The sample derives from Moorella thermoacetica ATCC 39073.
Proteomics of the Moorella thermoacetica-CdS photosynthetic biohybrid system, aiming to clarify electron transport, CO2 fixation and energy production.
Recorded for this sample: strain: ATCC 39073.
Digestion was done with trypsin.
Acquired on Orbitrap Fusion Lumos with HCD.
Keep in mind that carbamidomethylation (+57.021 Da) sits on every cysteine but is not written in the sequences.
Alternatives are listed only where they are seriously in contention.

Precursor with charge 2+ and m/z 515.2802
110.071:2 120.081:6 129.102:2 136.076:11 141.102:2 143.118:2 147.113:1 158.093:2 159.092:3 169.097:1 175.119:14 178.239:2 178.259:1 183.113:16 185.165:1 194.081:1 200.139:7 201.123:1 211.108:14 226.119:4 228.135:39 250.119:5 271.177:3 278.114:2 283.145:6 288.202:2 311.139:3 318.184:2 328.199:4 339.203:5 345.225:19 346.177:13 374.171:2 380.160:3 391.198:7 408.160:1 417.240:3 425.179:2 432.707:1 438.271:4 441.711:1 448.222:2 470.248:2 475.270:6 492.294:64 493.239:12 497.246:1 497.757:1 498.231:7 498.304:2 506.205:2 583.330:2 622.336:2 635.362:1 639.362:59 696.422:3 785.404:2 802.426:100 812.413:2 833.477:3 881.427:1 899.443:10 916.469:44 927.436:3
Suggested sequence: LNYFFGIR, probability 99%
Calculated monoisotopic mass: 1028.5444 Da
Precursor error: +1.5 ppm
Explained intensity: 79%
Assignments: imm F 120.081, imm Y 136.076, y1-NH3 158.093, y1 175.119, a2 200.139, b2-NH3 211.108, b2 228.135, internal NY-CO 250.119, y2-NH3 271.177, internal NY 278.114, internal YF-CO 283.145, y2 288.202, internal YF 311.139, internal FGI 318.184, y3-NH3 328.199, y3 345.225, b3-NH3 374.171, b3 391.198, internal NYF 425.179, y4-NH3 475.270, y4 492.294, y5-NH3 622.336, y5 639.362, y6-NH3 785.404, y6 802.426, y7-NH3 899.443, y7 916.469